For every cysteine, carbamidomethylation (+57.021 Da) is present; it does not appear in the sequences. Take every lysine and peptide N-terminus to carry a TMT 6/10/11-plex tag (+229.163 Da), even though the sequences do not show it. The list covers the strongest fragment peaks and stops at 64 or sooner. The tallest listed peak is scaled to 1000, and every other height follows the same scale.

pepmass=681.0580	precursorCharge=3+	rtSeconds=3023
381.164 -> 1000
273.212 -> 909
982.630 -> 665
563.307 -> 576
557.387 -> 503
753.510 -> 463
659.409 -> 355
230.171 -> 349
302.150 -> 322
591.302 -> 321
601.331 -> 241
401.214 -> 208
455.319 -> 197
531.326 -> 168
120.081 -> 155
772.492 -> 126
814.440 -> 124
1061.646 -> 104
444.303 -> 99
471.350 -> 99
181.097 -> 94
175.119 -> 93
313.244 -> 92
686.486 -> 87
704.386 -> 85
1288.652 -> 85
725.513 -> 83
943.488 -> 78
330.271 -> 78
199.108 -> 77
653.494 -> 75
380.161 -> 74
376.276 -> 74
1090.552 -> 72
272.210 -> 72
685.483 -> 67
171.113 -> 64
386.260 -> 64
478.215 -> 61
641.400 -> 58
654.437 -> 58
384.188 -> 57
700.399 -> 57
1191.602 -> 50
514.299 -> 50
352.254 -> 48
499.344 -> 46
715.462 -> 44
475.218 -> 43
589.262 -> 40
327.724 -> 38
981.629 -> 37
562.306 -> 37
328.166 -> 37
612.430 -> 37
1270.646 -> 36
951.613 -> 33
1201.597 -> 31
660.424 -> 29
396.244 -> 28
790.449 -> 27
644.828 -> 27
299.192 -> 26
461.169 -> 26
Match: TLLPVPTFENVSIPER - 0.99
Modified residues: only the fixed ones
Precursor error: +3.1 ppm
Intensity explained: 32%
Bonds covered: 13 of 15
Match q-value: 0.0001
Taxon: Rattus norvegicus
Peaks accounted for:
557.387 → b3
753.510 → b5
230.171 → cleaved tag
601.331 → y5
401.214 → y3
120.081 → F immonium
814.440 → y7
444.303 → b2
175.119 → y1
1288.652 → y11
725.513 → a5
943.488 → y8
1090.552 → y9
654.437 → b4
384.188 → y3-NH3
700.399 → y6
1191.602 → y10
514.299 → y4
475.218 → PTFE internal
589.262 → PTFEN internal
1270.646 → y11-H2O
951.613 → b7
644.828 → y11(2+)

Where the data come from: Sample organism: Rattus norvegicus. Conditions of this sample: material: adenohypophysis; multiplexed conditions: negative control and GnRH (gonadorelin) treated. Digestion: trypsin. Fragmentation was carried out by HCD, with Q Exactive HF as the instrument.